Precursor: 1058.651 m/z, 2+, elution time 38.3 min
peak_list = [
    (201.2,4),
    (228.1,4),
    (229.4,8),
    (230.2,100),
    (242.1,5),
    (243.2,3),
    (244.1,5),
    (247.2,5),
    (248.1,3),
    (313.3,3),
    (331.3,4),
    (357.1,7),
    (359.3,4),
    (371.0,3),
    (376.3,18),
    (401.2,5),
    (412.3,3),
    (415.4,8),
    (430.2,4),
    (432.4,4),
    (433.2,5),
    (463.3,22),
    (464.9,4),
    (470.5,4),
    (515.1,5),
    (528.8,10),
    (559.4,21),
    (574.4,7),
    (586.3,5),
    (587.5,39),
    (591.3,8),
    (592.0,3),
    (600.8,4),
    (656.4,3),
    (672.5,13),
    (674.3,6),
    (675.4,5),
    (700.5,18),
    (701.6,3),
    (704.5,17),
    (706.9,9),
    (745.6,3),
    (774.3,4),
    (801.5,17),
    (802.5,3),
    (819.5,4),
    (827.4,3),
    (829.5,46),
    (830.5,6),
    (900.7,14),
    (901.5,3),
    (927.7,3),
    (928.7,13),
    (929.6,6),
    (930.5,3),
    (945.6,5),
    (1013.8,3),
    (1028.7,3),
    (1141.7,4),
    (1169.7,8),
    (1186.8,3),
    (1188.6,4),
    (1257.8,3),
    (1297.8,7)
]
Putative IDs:
#1 [+229.1629]-K[+229.1629]LEVQLQDLQSK[+229.1629] - 99%
Modifications: a TMT 6/10/11-plex tag on the N-terminus, a TMT 6/10/11-plex tag on K1 and a TMT 6/10/11-plex tag on K12
Intensity explained: 52%
Cleavages seen: 10 of 11
Stretches of unproven order: Q5-L6
Assignments: y1 at 376.3; y2 at 463.3; y3 at 591.3; y4 at 704.5; y5 at 819.5; y8 at 1188.6; b1 at 587.5; b2 at 700.5; b3 at 829.5; b4 at 928.7; b6 at 1169.7; b7 at 1297.8; b8(2+) at 706.9; y1-NH3 at 359.3; y3-NH3 at 574.4; a1 at 559.4; a2 at 672.5; a3 at 801.5; a4 at 900.7; a5 at 1028.7; b2+i at 701.6; b3+i at 830.5

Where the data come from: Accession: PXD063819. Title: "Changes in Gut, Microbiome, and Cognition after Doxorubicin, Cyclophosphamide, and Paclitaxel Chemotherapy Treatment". Source organism: Mus musculus. Enzymatic digestion was performed using trypsin. Instrument of acquisition: Orbitrap Eclipse. Fragments were measured at unit resolution, so match them within 0.5 m/z.